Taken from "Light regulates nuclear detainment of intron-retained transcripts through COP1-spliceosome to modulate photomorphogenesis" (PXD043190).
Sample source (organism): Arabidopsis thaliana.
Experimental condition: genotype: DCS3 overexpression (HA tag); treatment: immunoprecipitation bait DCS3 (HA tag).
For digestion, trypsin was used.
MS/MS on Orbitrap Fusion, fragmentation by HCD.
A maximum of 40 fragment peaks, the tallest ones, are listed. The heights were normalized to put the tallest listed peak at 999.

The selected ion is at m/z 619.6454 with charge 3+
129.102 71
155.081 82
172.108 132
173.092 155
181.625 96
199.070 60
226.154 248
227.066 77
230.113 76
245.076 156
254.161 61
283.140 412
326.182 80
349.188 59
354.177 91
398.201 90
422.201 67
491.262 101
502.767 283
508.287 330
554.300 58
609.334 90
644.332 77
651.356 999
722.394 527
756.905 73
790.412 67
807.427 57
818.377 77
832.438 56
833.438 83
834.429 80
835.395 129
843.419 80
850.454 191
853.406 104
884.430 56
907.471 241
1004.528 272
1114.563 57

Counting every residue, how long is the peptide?
19 residues.

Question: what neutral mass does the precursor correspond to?
1855.914 Da, calculated as (m/z − 1.00728) × 3.

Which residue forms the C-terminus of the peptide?
G = glycine.

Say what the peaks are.
155.081,y2-H2O
173.092,y2
226.154,PK internal
227.066,b2-H2O
230.113,y3
245.076,b2
254.161,PR internal
283.140,y4-H2O
326.182,y7^2
354.177,PGQA internal
398.201,y5
502.767,y11^2
508.287,PKPGQ internal
554.300,y6
651.356,y7
722.394,y8
835.395,b8-H2O
850.454,y9
853.406,b8
907.471,y10
1004.528,y11

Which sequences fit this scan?
EDTPKPGQPGQAPRPAGPG
How sure: secure
Close rivals: n/a

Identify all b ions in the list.
b2 and b8.

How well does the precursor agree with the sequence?
Since the calculated m/z is 619.6465, the error works out to -1.8 ppm.